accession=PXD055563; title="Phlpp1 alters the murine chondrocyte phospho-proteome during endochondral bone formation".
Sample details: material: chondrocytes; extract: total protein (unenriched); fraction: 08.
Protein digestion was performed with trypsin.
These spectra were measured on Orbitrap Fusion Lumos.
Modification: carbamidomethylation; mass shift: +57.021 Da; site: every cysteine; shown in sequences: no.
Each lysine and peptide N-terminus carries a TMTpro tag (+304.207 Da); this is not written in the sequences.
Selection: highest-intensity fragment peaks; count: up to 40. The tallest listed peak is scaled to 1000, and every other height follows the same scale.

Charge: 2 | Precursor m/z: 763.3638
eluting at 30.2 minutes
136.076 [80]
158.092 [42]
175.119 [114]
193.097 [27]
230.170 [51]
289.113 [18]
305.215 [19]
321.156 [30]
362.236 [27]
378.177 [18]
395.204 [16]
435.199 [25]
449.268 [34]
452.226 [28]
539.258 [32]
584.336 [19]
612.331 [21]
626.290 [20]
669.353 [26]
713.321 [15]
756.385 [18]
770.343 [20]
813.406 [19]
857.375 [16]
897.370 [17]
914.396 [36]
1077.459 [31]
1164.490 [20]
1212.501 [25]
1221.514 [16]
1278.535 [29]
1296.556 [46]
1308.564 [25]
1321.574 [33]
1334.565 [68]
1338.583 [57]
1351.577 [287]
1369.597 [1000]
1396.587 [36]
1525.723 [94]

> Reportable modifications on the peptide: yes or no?
No, none.

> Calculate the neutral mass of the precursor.
Neutral mass = 2 × (m/z − 1.00728) = 1524.713 Da.

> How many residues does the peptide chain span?
Residue count: 13.

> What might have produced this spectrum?
GSYGSGSSSGGYR
Assignment confidence: 0.99
Could also be: none found

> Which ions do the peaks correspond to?
175.119 -> y1; 1525.723 -> precursor; 136.076 -> imm(Y); 158.092 -> y1-NH3; 914.396 -> y10; 449.268 -> b2; 539.258 -> y5; 1077.459 -> y11; 321.156 -> y2-NH3; 452.226 -> y4; 362.236 -> b1; 669.353 -> b4; 435.199 -> y4-NH3; 612.331 -> b3; 1164.490 -> y12; 626.290 -> y6; 770.343 -> y8; 305.215 -> intact tag; 584.336 -> a3; 813.406 -> b6; 289.113 -> internal GSGS; 378.177 -> y3-NH3; 756.385 -> b5; 897.370 -> y10-NH3; 395.204 -> y3; 857.375 -> y9; 713.321 -> y7

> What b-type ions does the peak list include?
b1, b2, b3, b4, b5 and b6.